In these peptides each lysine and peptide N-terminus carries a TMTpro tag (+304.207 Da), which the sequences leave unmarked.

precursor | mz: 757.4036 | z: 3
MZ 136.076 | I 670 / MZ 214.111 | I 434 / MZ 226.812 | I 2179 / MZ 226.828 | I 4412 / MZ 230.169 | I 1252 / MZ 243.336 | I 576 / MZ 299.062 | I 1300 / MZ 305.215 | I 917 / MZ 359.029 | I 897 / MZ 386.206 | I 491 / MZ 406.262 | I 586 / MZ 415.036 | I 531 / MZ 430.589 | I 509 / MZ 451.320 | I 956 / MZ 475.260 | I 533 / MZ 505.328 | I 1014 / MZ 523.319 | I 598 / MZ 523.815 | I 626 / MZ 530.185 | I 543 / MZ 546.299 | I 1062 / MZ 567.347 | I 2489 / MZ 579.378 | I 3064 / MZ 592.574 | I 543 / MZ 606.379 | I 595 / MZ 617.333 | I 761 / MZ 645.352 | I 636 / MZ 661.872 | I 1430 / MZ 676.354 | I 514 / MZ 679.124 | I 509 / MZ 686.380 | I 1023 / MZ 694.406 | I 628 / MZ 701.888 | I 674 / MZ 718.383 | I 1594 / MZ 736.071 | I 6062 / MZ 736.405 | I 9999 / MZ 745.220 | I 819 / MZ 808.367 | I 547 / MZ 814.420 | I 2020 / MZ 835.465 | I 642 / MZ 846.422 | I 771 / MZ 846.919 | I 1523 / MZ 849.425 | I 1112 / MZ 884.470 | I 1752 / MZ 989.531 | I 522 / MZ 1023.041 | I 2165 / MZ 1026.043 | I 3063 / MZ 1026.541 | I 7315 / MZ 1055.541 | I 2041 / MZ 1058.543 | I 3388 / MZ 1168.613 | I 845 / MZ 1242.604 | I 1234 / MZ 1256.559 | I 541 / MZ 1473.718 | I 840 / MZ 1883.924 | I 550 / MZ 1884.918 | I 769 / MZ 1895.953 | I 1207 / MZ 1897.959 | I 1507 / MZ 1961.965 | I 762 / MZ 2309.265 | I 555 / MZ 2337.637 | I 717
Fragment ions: imm. Y = 136.076 | tag ion = 305.215 | b1 = 406.262 | y1 = 451.320 | b2 = 505.328 | y3 = 579.378 | b3 = 606.379 | y4 = 694.406 | parent-CH4SO(3+) = 736.071 | parent-CH4SO(3+) 13C = 736.405 | b11(2+) = 846.422 | b11(2+) 13C = 846.919 | b5 = 884.470
Possible peptides:
1) TVTYDFERLM[+15.9949]DGAK - 0.90
Elemental formula: C88[13C]14H162N20[15N]4O31S
Monoisotopic mass: 2269.1910 Da
Error: -0.9 ppm
Share of listed intensity explained: 32%
Neutral mass: 2269.189 Da
Residues whose order the peaks leave open: Y4-D5, F6-M10, G12-A13

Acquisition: Digestion enzyme: trypsin. Run on Orbitrap Fusion Lumos.